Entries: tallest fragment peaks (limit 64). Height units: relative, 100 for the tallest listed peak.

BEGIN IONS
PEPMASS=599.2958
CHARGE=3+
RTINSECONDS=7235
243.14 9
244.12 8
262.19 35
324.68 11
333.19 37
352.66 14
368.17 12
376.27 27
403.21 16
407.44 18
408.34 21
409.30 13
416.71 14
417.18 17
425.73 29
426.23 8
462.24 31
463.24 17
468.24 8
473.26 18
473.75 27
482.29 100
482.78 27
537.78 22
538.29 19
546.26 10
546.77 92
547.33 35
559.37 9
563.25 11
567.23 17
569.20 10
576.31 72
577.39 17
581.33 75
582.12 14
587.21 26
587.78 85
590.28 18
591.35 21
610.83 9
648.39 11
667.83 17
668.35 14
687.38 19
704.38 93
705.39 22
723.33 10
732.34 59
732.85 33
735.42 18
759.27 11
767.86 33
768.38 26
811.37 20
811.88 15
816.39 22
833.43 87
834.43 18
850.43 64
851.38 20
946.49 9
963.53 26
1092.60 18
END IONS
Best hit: [TMTpro]-ASQGSDLEQNEASR [0.99]
Molecular formula: C65[13C]7H119N21[15N]2O30
Calculated monoisotopic mass: 1794.8669 Da
Explained intensity: 59%
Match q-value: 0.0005
From protein: Selenocysteine insertion sequence-binding protein 2 (SECISBP2, Q96T21)
Position in protein: 366-379
Organism: Homo sapiens
Order taken from the database: S2-Q3
Peak assignments:
262.19 y2
333.19 y3
352.66 y6^2
376.27 b1
417.18 y7^2
462.24 y4
482.29 b7^2
537.78 b8-H2O^2
546.77 b8^2
576.31 y5
577.39 y5 M+1
591.35 b3
610.83 b9^2
648.39 b4
704.38 y6
705.39 y6 M+1
723.33 b11-H2O^2
732.34 b11^2
735.42 b5
767.86 b12^2
811.37 b13^2
816.39 y7-NH3
833.43 y7
834.43 y7 M+1
850.43 b6
851.38 b6 M+1
946.49 y8
963.53 b7
1092.60 b8

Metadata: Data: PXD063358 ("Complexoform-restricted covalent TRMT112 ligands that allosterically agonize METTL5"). This sample is of Homo sapiens origin. The digesting enzyme was trypsin. The spectra were recorded with CID fragmentation. Fragments were measured at unit resolution, so match them within 0.5 m/z.